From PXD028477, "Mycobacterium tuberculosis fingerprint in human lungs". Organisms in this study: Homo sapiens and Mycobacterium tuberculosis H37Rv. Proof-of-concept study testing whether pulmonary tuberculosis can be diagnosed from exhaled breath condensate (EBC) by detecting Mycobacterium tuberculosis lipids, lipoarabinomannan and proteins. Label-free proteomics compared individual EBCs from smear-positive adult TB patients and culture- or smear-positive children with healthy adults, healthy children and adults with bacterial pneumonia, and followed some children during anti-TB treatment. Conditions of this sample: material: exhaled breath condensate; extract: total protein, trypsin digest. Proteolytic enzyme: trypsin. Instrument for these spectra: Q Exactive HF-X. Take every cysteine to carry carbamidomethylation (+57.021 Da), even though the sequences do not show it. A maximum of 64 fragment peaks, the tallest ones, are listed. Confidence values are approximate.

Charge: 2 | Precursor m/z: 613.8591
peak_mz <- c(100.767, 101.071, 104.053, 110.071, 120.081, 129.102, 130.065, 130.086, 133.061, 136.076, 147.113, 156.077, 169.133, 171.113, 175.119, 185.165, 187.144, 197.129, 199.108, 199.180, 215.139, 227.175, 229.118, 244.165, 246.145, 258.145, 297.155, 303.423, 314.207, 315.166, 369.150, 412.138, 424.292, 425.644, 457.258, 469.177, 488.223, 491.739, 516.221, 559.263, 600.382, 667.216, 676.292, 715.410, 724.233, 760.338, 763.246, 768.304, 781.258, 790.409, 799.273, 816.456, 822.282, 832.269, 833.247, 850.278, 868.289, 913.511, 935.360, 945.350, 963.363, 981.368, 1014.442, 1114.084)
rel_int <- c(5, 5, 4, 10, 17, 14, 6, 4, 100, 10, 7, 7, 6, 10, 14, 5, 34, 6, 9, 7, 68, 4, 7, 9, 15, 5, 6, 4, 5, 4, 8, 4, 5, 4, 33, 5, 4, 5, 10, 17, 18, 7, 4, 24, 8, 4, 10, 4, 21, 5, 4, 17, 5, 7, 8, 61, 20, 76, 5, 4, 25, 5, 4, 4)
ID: TLVPTDGAVVVR, probability 0.99
Chemical formula: C54H95N15O17; Precursor mass error: +0.5 ppm; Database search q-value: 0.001; Organism: Mycobacterium tuberculosis; Precursor neutral mass: 1225.704 Da
Fragment ions:
913.511 → y9
215.139 → b2
187.144 → a2
457.258 → y9²⁺
715.410 → y7
600.382 → y6
816.456 → y8
175.119 → y1
197.129 → b2-H2O
314.207 → b3